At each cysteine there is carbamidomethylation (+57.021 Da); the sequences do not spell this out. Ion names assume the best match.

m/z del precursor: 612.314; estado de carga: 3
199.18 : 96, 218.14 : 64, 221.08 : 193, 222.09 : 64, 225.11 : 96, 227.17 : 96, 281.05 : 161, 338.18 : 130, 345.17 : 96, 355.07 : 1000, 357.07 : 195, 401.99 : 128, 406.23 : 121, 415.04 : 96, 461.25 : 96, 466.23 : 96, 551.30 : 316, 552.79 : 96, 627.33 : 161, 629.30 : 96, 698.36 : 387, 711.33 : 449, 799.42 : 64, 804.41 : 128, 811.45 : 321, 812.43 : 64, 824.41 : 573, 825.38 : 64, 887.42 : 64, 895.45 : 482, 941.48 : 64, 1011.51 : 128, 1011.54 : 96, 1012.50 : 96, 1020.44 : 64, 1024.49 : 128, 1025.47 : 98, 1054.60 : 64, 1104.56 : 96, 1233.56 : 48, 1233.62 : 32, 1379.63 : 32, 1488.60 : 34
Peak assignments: 551.30 = y4; 711.33 = y5 +C; 824.41 = y6 +I; 895.45 = y7 +A; 1024.49 = y8 +E; 338.18 = b3 +SHI; 627.33 = b6 +AFA; 698.36 = b7 +A; 811.45 = b8 +L; 406.23 = b8 2+; 1011.54 = b10 +EA
Best match: SHIAFAALEAICFQTR [0.99]
Molecular formula: C82H127N23O23S
Calculated monoisotopic mass: 1833.9196 Da
Matched intensity: 45%
Residues whose order the peaks leave open: S1-I3, A4-A6, F13-R16

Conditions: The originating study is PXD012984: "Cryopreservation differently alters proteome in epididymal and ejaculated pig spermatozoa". The sample derives from Sus scrofa domesticus. Sperm pellets extracted in urea/thiourea/CHAPS buffer, cleaned by 1D SDS-PAGE, in-gel trypsin digestion; nanoLC C18 180 min gradient on TripleTOF 5600, data-dependent acquisition for the spectral library and SWATH for quantification. Experimental condition: material: spermatozoa. Protein cleavage by trypsin. Run on TripleTOF 5600.